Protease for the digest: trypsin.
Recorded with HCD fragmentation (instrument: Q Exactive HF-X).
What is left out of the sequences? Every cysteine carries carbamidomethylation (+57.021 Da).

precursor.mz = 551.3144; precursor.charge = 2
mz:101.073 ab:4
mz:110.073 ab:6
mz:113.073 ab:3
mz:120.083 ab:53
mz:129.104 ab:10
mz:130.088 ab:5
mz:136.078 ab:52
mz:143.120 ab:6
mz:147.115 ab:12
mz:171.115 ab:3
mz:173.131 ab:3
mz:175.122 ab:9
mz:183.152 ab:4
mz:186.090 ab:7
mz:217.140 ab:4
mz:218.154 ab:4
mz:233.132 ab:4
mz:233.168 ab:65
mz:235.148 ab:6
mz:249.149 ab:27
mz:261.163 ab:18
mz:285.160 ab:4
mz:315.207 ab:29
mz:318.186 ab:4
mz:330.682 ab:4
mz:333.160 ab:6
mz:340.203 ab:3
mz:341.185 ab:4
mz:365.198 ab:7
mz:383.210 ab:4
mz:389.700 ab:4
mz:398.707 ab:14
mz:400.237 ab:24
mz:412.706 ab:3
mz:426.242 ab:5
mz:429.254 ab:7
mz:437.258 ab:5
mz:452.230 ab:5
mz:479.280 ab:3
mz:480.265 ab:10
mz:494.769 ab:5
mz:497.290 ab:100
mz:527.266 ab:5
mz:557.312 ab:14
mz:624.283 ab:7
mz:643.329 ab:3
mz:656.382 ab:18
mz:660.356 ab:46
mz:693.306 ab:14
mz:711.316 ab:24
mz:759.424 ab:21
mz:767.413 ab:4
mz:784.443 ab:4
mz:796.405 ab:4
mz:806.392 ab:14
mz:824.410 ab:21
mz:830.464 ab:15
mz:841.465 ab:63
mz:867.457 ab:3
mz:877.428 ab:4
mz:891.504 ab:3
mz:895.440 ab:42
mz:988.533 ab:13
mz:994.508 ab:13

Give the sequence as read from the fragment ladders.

Precursor m/z 551.3144, charge 2+, neutral mass 1100.614 Da.

From the C-terminus, the y series, with water plus one proton (19.018) as its origin:
y1 147.115: +128.097 = K
y2 218.154: +71.039 = A
y3 315.207: +97.053 = P
y5 557.312: +242.105 = possibly N + Q (order not shown)
y6 656.382: +99.070 = V
y7 784.443: +128.061 = Q
y8 841.465: +57.022 = G
y9 988.533: +147.068 = F
Spacing between the final y ion and MH+: 113.09 = L/I

With a proton (1.007) as the starting point, the b ladder from the N-terminus reads:
b2 261.163: +260.156 = possibly F + L/I (order not shown)
b3 318.186: +57.023 = G

Reading, N- to C-terminus: LFGQV(242.105 Da)PAK (unresolved stretches are given as masses). Leu and Ile weigh the same, so both are written L.

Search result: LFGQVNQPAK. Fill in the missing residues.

NQ accounts for the 242.105 gap (calc. 242.102).
Whole peptide: calculated 1100.598 Da, measured 1100.614.

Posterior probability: 99%
Fragment matches:
101.073: immonium Q
120.083: immonium F
129.104: y1-H2O
130.088: y1-NH3
147.115: y1
218.154: y2
233.168: a2
261.163: b2
285.160: internal GQV
315.207: y3
318.186: b3
333.160: internal FGQ
426.242: y4-NH3
494.769: y9++
557.312: y5
656.382: y6
767.413: y7-NH3
784.443: y7
841.465: y8
867.457: b8-NH3
988.533: y9
Likely co-fragmented peptide: AGVHSGDSIAVYPPQR, charge 3, m/z 551.96; its peaks: y1 175.122, b4 365.198, y3 400.237, b5 452.230, y4 497.290, b7 624.283, y5 660.356, b8 711.316, y6 759.424, y7 830.464, b10 895.440, b11 994.508